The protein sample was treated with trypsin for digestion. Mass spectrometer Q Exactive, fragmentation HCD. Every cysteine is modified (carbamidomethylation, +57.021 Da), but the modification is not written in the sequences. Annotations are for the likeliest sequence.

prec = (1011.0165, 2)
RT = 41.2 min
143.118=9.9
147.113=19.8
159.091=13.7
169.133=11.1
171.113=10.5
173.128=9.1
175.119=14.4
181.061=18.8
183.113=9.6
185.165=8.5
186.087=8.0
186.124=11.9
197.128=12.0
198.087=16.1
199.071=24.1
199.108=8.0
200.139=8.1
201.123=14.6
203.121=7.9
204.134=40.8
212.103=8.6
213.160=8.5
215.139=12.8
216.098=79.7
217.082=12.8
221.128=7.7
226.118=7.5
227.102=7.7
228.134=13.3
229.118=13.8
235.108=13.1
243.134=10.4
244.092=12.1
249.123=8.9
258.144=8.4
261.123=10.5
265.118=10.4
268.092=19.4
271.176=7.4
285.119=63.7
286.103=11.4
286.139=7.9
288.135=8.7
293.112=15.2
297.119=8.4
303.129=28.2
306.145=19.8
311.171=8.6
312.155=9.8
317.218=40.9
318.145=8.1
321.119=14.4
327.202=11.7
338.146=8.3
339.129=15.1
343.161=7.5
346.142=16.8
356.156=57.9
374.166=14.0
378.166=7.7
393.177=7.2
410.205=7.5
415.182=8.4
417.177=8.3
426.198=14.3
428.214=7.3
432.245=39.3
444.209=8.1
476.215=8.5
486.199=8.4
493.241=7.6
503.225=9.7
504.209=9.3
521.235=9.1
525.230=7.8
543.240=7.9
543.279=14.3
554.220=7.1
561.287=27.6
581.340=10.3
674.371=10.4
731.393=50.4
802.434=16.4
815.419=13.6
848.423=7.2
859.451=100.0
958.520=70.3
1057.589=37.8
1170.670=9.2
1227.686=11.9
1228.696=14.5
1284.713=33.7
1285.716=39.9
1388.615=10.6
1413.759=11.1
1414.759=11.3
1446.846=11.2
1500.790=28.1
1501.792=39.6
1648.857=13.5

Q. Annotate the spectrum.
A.
147.113 → y1 +K
204.134 → y2 +G
317.218 → y3 +L
432.245 → y4 +D
561.287 → y5 +E
674.371 → y6 +L
731.393 → y7 +G
802.434 → y8 +A
859.451 → y9 +G
958.520 → y10 +V
1057.589 → y11 +V
1170.670 → y12 +L
1227.686 → y13 +G
1284.713 → y14 +G
1413.759 → y15 +E
1500.790 → y16 +S
216.098 → b2 +SQ
303.129 → b3 +S
374.166 → b4 +A
521.235 → b5 +F
186.124 → y2-H2O
543.279 → y5-H2O
198.087 → b2-H2O
199.071 → b2-NH3
285.119 → b3-H2O
286.103 → b3-NH3
356.156 → b4-H2O
503.225 → b5-H2O
504.209 → b5-NH3
493.241 → a5
143.118 → GL-CO internal
171.113 → GL internal
185.165 → LV-CO internal
186.087 → GAG internal
201.123 → DL-CO internal
213.160 → LV internal
215.139 → LE-CO internal
217.082 → SE internal
228.134 → GGL internal
229.118 → DL internal
235.108 → FS internal
243.134 → LE internal
244.092 → EGG internal
286.139 → DLG internal
288.135 → SAF-H2O internal
306.145 → SAF internal
327.202 → GGLV internal
393.177 → SAFS internal
415.182 → GLED internal
1228.696 → y13 iso1
1285.716 → y14 iso1
1414.759 → y15 iso1
1501.792 → y16 iso1

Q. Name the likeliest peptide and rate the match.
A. SQSAFSEGGLVVGAGLEDLGK, confident

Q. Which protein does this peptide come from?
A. NIF system FeS cluster assembly NifU N-terminal domain-containing protein (KSV97_01605, A0AAW4MTN6, Catenibacterium mitsuokai), residues 125 to 145.

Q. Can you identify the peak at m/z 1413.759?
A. m/z 1413.759 is assigned as y15, that is, the last 15 residues (EGGLVVGAGLEDLGK), charge 1+.

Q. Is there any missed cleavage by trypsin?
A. No, none.

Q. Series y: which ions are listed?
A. y1, y2, y3, y4, y5, y6, y7, y8, y9, y10, y11, y12, y13, y14, y15 and y16.